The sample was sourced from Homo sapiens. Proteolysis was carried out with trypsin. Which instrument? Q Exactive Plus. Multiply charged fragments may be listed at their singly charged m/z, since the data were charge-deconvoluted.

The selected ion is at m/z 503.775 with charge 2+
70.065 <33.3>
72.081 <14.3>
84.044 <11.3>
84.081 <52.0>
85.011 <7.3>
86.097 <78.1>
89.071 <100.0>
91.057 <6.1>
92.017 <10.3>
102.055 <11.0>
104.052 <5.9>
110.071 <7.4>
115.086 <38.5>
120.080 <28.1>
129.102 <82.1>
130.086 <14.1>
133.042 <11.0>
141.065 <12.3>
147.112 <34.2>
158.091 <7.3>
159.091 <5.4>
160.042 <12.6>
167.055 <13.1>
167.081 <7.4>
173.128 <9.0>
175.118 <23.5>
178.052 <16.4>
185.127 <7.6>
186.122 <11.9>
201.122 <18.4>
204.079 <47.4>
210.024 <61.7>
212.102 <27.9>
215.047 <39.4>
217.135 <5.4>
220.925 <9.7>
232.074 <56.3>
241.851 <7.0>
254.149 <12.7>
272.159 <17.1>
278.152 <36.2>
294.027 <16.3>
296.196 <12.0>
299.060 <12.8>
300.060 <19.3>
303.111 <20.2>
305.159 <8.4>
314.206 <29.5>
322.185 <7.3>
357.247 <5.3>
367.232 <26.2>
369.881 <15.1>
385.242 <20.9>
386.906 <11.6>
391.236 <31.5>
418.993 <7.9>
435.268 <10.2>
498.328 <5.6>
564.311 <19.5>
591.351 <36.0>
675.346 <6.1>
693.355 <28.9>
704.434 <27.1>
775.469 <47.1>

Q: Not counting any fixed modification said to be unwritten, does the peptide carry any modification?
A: Yes. The peptide carries the following: carbamidomethylation on C2.

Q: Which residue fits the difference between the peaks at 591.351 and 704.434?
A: gap=113.083; residue=leucine or isoleucine (L/I); residue mass=113.084

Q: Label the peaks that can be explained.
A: 84.08 (K-NH3 immonium), 86.10 (L/I immonium), 104.05 (M immonium), 129.10 (y1-H2O), 130.09 (y1-NH3), 133.04 (C(cam) immonium), 147.11 (y1), 204.08 (a2), 232.07 (b2), 254.15 (AIS-H2O internal), 272.16 (AIS internal), 278.15 (y2), 296.20 (ISI-H2O internal), 303.11 (b3), 314.21 (ISI internal), 385.24 (AISI internal), 391.24 (y3), 591.35 (y5), 704.43 (y6), 775.47 (y7)

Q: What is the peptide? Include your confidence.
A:
1) AC[+57.0215]AISILMK	0.99

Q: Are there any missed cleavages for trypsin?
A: No.

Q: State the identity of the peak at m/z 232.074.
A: m/z 232.074 is identified as b2, representing the first 2 residues (AC), charge 1+.